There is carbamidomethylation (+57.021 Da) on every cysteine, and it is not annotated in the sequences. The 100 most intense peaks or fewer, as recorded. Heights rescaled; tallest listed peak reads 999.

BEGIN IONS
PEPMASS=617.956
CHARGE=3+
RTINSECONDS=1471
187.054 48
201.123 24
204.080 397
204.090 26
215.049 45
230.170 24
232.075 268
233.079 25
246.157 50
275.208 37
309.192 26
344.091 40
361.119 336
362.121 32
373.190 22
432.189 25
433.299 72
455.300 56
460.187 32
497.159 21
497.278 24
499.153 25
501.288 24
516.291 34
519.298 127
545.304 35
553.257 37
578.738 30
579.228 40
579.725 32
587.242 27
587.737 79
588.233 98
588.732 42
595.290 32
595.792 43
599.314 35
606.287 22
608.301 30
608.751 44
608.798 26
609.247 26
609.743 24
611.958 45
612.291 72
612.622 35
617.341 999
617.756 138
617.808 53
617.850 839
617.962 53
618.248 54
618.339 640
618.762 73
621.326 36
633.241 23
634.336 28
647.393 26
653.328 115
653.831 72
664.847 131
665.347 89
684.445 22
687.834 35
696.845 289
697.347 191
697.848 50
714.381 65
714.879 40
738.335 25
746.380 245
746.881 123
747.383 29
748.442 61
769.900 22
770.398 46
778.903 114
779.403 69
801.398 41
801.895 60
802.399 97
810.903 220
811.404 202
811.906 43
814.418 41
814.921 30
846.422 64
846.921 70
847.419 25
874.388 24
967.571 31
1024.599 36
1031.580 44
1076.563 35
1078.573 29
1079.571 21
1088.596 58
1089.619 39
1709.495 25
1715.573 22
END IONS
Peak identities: 275.208 y2 +KK, 519.298 y4 +PM[+15.9949], 647.393 y5 +K, 748.442 y6 +T, 1031.580 y8 +PW, 516.291 y8^2+, 1088.596 y9 +G, 653.328 y11^2+ +GC, 696.845 y12^2+ +S, 746.380 y13^2+ +V, 810.903 y14^2+ +E, 846.422 y15^2+ +A, 232.075 b2 +CA, 361.119 b3 +E, 460.187 b4 +V, 455.300 y4-CH4SO, 501.288 y4-H2O, 684.445 y6-CH4SO, 967.571 y8-CH4SO, 1024.599 y9-CH4SO, 621.326 y11-CH4SO^2+, 664.847 y12-CH4SO^2+, 687.834 y12-H2O^2+, 714.381 y13-CH4SO^2+, 778.903 y14-CH4SO^2+, 801.895 y14-H2O^2+, 814.418 y15-CH4SO^2+, 204.080 a2, 611.958 p-H2O^3+, 617.962 p^3+, 373.190 int. KPM[+15.9949], 233.079 b2 M+1, 362.121 b3 M+1, 612.291 p-H2O^3+ M+1, 612.622 p-H2O^3+ M+2, 653.831 y11^2+ M+1, 665.347 y12-CH4SO^2+ M+1, 697.347 y12^2+ M+1, 697.848 y12^2+ M+2, 714.879 y13-CH4SO^2+ M+1, 746.881 y13^2+ M+1, 747.383 y13^2+ M+2, 779.403 y14-CH4SO^2+ M+1, 802.399 y14-H2O^2+ M+1, 811.404 y14^2+ M+1, 811.906 y14^2+ M+2, 814.921 y15-CH4SO^2+ M+1, 846.921 y15^2+ M+1, 847.419 y15^2+ M+2
Rank 1: CAEVSGCGPWTKPM[+15.9949]KK (99%)
Matched intensity: 51%; Source protein: Calnexin-like protein (CTHT_0053590, G0SBH4); Protein positions: 349-364; Order taken from the database: G6-C7, P9-W10, P13-M14

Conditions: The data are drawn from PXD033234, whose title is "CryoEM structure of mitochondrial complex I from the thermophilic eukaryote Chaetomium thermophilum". The sample under study is from Thermochaetoides thermophila. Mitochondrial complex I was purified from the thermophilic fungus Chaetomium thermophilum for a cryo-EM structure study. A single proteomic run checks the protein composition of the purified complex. Experimental condition: material: purified mitochondrial complex I. enzyme=trypsin. Instrument: Orbitrap Fusion Lumos; fragmentation: HCD.